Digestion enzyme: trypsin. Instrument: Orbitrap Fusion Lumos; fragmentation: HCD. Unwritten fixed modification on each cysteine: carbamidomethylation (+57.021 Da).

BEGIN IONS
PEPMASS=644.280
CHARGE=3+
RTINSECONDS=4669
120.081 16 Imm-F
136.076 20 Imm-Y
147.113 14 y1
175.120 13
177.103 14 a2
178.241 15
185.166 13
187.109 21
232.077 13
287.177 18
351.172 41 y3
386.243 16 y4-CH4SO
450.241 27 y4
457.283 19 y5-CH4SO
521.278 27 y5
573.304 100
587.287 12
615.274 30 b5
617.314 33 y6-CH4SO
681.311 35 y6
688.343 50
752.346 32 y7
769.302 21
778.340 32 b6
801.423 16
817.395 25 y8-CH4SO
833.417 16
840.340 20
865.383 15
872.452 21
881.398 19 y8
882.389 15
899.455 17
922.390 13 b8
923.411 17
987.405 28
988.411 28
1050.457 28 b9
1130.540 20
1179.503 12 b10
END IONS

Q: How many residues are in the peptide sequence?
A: It has 17 residues.

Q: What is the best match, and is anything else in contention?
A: GFCHLYSGQEACAVGM[+15.9949]K
Assignment confidence: 99%